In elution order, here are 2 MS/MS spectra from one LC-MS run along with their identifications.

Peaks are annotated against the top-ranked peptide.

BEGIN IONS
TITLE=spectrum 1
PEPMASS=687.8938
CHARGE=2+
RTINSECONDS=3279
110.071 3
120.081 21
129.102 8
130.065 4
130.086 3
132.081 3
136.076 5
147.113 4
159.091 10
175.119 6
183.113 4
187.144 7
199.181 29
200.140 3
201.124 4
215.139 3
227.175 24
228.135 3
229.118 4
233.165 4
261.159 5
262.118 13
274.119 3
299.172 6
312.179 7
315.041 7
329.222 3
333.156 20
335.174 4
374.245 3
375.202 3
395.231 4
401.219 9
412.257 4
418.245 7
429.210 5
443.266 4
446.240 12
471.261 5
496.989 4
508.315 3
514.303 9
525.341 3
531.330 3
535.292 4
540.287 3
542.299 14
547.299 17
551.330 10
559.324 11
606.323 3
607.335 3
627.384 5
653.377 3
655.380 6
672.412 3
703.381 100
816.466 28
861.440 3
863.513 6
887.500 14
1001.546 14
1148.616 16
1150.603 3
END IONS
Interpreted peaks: {"y1 +K": 147.113, "y3 +GM": 335.174, "y5 +SL": 535.292, "y6 +A": 606.323, "y7 +P": 703.381, "y8 +I": 816.466, "y9 +A": 887.500, "y10 +N": 1001.546, "y11 +F": 1148.616, "b2 +LL": 227.175, "b3 +F": 374.245, "b5 +NA": 559.324, "b6 +I": 672.412, "y1-H2O": 129.102, "y1-NH3": 130.086, "b4-NH3": 471.261, "b5-NH3": 542.299, "b6-NH3": 655.380, "a2": 199.181, "a5": 531.330, "internal SL-H2O": 183.113, "internal SL": 201.124, "internal LF-CO": 233.165, "internal LF": 261.159, "internal FN": 262.118, "internal NAI": 299.172, "internal FNA": 333.156, "internal LFN": 375.202, "internal LFNA": 446.240, "immonium F": 120.081}
Sequences that fit:
1. LLFNAIPASLGMK, probability 99%
Matched intensity: 68%
Taxon: Homo sapiens

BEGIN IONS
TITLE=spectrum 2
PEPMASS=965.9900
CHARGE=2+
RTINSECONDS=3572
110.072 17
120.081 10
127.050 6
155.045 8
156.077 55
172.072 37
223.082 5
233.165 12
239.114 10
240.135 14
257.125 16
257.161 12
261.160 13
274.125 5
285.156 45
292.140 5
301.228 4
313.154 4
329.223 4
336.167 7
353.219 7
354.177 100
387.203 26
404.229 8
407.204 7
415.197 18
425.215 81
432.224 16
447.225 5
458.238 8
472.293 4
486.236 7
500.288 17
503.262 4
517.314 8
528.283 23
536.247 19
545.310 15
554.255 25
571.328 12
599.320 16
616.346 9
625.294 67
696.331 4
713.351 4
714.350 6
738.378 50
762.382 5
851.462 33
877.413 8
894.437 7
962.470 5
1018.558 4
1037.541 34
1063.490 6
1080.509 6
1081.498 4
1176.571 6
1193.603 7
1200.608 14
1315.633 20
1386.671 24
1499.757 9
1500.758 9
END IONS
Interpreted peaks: {"y1 +H": 156.077, "y2 +T": 257.125, "y3 +P": 354.177, "y4 +A": 425.215, "y5 +E": 554.255, "y6 +A": 625.294, "y7 +L": 738.378, "y8 +I": 851.462, "y9 +W": 1037.541, "y10 +Y": 1200.608, "y11 +D": 1315.633, "y12 +A": 1386.671, "y13 +L": 1499.757, "b2 +GN": 172.072, "b3 +I": 285.156, "b4 +F": 432.224, "b5 +L": 545.310, "b6 +A": 616.346, "b8 +DY": 894.437, "b9 +W": 1080.509, "b10 +I": 1193.603, "y2-H2O": 239.114, "y3-H2O": 336.167, "y4-H2O": 407.204, "y5-H2O": 536.247, "b2-NH3": 155.045, "b4-NH3": 415.197, "b5-NH3": 528.283, "b6-NH3": 599.320, "b7-NH3": 714.350, "b8-NH3": 877.413, "b9-NH3": 1063.490, "b10-NH3": 1176.571, "a3": 257.161, "a4": 404.229, "a5": 517.314, "internal IF-CO": 233.165, "internal IF": 261.160, "internal FLAD": 447.225, "immonium H": 110.072, "immonium F": 120.081, "y13 13C": 1500.758}
Sequences that fit:
1. GNIFLADYWILAEAPTH, probability 99%
Matched intensity: 85%
Taxon: Homo sapiens

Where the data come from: Material from Homo sapiens was analysed. Acquired with HCD fragmentation.